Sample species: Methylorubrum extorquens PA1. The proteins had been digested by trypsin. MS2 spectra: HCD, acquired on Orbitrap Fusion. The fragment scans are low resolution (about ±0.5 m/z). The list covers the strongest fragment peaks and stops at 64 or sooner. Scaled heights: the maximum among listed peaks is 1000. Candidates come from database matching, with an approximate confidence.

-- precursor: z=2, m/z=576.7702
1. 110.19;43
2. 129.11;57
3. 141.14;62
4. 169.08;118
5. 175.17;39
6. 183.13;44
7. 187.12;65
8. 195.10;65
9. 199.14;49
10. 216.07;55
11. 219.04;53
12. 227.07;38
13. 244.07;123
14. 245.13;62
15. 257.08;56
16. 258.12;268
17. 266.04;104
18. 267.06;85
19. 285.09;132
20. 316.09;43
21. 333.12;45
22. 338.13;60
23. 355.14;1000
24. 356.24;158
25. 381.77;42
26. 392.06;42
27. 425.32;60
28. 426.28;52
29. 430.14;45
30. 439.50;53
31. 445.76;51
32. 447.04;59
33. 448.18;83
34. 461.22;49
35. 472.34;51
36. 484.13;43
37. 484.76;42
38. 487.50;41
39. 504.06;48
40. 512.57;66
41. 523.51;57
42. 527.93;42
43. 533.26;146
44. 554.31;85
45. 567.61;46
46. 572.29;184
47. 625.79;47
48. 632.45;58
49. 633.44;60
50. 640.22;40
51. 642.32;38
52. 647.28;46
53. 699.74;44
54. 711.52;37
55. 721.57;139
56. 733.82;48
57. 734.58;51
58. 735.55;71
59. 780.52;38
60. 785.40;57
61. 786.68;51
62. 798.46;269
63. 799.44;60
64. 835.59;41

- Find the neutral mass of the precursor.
  1151.526 Da, which is the difference m/z − 1.00728 multiplied by 2.

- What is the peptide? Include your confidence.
  1) HFASEPEPPAA	99%

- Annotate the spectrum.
  257.08: a2; 258.12: y3; 285.09: b2; 355.14: y4; 425.32: b4-H2O; 448.18: b8++; 554.31: b5-H2O; 572.29: b5; 798.46: b7; 799.44: b7 isotope